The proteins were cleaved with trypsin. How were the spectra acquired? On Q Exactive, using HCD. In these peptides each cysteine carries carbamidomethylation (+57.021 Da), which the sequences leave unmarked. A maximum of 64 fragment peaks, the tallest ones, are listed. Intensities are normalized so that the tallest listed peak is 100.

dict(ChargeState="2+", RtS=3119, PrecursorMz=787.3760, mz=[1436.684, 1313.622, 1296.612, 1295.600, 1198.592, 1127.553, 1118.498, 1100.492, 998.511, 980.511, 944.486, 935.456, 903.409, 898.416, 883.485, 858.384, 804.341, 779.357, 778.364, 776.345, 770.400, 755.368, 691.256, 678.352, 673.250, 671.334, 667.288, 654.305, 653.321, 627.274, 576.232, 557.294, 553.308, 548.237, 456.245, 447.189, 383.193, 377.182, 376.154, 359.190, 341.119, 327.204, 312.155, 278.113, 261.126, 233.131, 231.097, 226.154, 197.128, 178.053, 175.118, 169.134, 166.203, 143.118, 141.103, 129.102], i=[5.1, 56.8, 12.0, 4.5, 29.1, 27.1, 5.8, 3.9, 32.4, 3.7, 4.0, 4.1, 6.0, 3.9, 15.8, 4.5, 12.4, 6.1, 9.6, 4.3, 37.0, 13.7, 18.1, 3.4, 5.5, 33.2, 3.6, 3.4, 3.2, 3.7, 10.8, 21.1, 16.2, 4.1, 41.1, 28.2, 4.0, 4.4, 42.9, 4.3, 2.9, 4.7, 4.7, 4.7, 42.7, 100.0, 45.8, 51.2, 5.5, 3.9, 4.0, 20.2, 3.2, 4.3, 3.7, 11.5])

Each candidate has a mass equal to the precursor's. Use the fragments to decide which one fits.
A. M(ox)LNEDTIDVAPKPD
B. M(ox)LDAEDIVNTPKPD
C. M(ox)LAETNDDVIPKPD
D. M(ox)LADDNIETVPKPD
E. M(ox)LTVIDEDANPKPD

The answer is B. Matched b and y ions stand at 6 for A, 19 for B, 6 for C, 8 for D and 6 for E.

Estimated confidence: 99%
Assigned peaks:
231.097,y2
359.190,y3
456.245,y4
557.294,y5
671.334,y6
770.400,y7
883.485,y8
998.511,y9
1127.553,y10
1198.592,y11
1313.622,y12
261.126,b2
376.154,b3
447.189,b4
576.232,b5
691.256,b6
804.341,b7
903.409,b8
1118.498,b10
653.321,y6-H2O
654.305,y6-NH3
1295.600,y12-H2O
197.128,b2-CH4SO
312.155,b3-CH4SO
383.193,b4-CH4SO
673.250,b6-H2O
1100.492,b10-H2O
233.131,a2
548.237,a5
776.345,a7
755.368,precursor-CH4SO^2+
778.364,precursor-H2O^2+
226.154,PK internal
327.204,IVN internal